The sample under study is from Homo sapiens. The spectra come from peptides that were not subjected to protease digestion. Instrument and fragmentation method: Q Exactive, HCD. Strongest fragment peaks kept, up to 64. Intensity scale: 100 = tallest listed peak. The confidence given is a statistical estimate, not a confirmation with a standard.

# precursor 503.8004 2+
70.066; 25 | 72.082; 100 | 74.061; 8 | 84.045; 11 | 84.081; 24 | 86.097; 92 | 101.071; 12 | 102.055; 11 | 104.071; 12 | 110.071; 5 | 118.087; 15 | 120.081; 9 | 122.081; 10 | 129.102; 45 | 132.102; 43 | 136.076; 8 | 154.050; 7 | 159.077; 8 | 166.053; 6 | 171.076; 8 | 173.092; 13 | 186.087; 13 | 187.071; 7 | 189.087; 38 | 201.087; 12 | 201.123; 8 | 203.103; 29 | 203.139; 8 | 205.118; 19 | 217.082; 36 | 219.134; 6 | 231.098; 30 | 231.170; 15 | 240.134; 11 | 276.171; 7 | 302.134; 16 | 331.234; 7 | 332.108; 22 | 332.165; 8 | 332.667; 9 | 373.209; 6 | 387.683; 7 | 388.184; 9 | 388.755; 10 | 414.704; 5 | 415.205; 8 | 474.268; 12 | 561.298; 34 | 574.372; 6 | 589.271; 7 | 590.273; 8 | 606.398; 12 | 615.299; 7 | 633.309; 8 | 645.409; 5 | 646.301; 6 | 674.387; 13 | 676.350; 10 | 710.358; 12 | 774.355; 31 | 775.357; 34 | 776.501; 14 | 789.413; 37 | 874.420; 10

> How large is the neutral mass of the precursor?
1005.586 Da; that is (m/z − 1.00728) times 2.

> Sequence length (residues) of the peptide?
The peptide has 9 residues.

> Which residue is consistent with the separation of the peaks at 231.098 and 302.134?
Observed 71.036, residue mass 71.037, matched to alanine (A).

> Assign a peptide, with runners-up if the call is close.
TEAVFKKAL (confidence 0.99)

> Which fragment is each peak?
y1 132.102, y2 203.139, y3 331.234, y5 606.398, y7 776.501, y7++ 388.755, b2 231.098, b3 302.134, a1 74.061, a2 203.103, V immonium 72.082, E-H2O immonium 84.045, K-NH3 immonium 84.081, L/I immonium 86.097, E immonium 102.055, F immonium 120.081

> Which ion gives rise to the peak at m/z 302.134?
The ion observed at m/z 302.134 is b3. It represents the first 3 residues (TEA), charge 1+.

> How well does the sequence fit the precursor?
Error +0.4 ppm vs. calculated m/z 503.8002.